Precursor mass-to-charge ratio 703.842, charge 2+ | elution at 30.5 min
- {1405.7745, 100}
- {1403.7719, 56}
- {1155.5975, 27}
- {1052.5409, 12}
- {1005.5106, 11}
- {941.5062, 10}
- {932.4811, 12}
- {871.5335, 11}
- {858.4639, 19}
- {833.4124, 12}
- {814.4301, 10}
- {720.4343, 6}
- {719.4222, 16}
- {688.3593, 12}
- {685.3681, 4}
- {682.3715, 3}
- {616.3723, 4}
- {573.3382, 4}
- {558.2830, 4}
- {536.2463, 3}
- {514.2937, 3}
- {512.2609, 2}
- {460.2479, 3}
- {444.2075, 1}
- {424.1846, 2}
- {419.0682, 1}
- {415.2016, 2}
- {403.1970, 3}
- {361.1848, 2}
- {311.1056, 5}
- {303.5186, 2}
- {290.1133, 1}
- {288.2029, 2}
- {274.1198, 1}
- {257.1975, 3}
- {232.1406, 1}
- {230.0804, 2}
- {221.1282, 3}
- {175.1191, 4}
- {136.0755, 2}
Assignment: LC(+57.02)QM(+15.99)GLDLVEGR
How sure: firm
Mods: carbamidomethylation on C2 and oxidation on M4; Molecular formula: C57H99N17O20S2; Calculated mass: 1405.6694 Da; Intensity explained: 19%; Bonds covered: 9 of 11; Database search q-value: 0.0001; Protein's organism: Chlamydomonas reinhardtii; Precursor neutral mass: 1405.669 Da; Residues the ladder does not order: L1-C2, G5-L6
Marked peaks:
175.12 → y1
232.14 → y2
274.12 → b2
361.18 → y3
460.25 → y4
558.28 → y10-18^2
573.34 → y5
688.36 → y6
858.46 → y8
941.51 → y9-64
1005.51 → y9

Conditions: Organism(s): Chlamydomonas reinhardtii. The sample: material: cells, membrane-enriched pellet; treatment: control (UV-B blocked); time: 16 h; medium: High Salt Medium. Proteolytic enzyme: trypsin. Acquired on Q Exactive HF.